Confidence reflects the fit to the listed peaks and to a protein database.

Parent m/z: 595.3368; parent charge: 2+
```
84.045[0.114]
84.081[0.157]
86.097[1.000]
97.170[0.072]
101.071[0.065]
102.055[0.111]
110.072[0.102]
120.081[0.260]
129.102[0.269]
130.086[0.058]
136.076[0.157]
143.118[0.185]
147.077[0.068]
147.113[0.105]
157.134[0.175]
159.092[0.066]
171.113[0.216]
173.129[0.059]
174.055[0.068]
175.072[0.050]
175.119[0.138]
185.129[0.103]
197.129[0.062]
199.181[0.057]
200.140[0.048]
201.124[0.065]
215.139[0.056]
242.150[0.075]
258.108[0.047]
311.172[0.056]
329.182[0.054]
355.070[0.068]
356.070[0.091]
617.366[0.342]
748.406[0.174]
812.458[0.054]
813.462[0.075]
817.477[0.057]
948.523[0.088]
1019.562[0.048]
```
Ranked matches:
1. GLASIMPPIYK (99%)
Elemental formula: C56H92N12O14S; Calculated monoisotopic mass: 1188.6577 Da; Precursor mass error: +1.2 ppm; Intensity explained: 66%; Bond coverage: 6 of 10; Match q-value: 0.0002; Taxon: Drosophila melanogaster; Measured neutral mass: 1188.659 Da; Residues the ladder does not order: G1-L2, P7-Y10
Fragment ions:
```
84.045[0.114] [n/a]
84.081[0.157] [immonium K-NH3]
86.097[1.000] [immonium L/I]
97.170[0.072] [n/a]
101.071[0.065] [n/a]
102.055[0.111] [n/a]
110.072[0.102] [n/a]
120.081[0.260] [n/a]
129.102[0.269] [y1-H2O]
130.086[0.058] [y1-NH3]
136.076[0.157] [immonium Y]
143.118[0.185] [a2]
147.077[0.068] [n/a]
147.113[0.105] [y1]
157.134[0.175] [internal-LA-CO]
159.092[0.066] [n/a]
171.113[0.216] [b2]
173.129[0.059] [internal-SI-CO]
174.055[0.068] [n/a]
175.072[0.050] [n/a]
175.119[0.138] [n/a]
185.129[0.103] [internal-LA]
197.129[0.062] [n/a]
199.181[0.057] [n/a]
200.140[0.048] [n/a]
201.124[0.065] [internal-SI]
215.139[0.056] [n/a]
242.150[0.075] [b3]
258.108[0.047] [n/a]
311.172[0.056] [b4-H2O]
329.182[0.054] [b4]
355.070[0.068] [n/a]
356.070[0.091] [n/a]
617.366[0.342] [y5]
748.406[0.174] [y6]
812.458[0.054] [n/a]
813.462[0.075] [n/a]
817.477[0.057] [n/a]
948.523[0.088] [y8]
1019.562[0.048] [y9]
```

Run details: Sample: Drosophila melanogaster. Proteolytic enzyme: trypsin. Instrument = Q Exactive Plus; fragmentation = HCD.